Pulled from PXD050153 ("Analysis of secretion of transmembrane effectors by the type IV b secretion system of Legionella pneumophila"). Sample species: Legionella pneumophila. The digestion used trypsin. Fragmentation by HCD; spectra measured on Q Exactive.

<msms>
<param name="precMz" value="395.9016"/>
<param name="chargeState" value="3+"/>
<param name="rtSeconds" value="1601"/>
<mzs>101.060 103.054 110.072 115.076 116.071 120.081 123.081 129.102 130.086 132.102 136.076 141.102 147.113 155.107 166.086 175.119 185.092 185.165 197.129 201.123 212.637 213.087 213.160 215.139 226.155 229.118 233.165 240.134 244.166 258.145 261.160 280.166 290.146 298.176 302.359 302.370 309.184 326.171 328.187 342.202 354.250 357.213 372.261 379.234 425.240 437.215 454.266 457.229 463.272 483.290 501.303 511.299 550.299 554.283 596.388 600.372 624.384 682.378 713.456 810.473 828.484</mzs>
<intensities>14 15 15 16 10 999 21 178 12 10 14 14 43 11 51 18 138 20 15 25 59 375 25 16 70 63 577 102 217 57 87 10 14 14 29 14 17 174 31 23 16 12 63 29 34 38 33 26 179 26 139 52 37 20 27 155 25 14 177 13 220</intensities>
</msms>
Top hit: FLPDLVEKPK
Conf.: almost certain, 99%
Modifications: none
Formula: C57H92N12O15
Calculated mass: 1184.6805 Da
Explained intensity: 88%
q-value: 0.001
Order not fixed by the main ion series: F1-L2
Labelled peaks: immonium F at 120.081; y1-H2O at 129.102; y1-NH3 at 130.086; y1 at 147.113; internal PD-CO at 185.092; internal LV-CO at 185.165; internal DL-CO at 201.123; internal PD at 213.087; internal LV at 213.160; y2-H2O at 226.155; internal DL at 229.118; a2 at 233.165; internal EK-H2O at 240.134; y2 at 244.166; internal EK at 258.145; b2 at 261.160; y8³⁺ at 309.184; internal LPD at 326.171; internal DLV at 328.187; internal LVE at 342.202; y3-H2O at 354.250; internal VEK at 357.213; y3 at 372.261; internal PDLV at 425.240; y8-H2O²⁺ at 454.266; internal DLVE at 457.229; y8²⁺ at 463.272; y4-H2O at 483.290; y4 at 501.303; internal PDLVE at 554.283; y5 at 600.372; internal PDLVEK at 682.378; y6 at 713.456; y7-H2O at 810.473; y7 at 828.484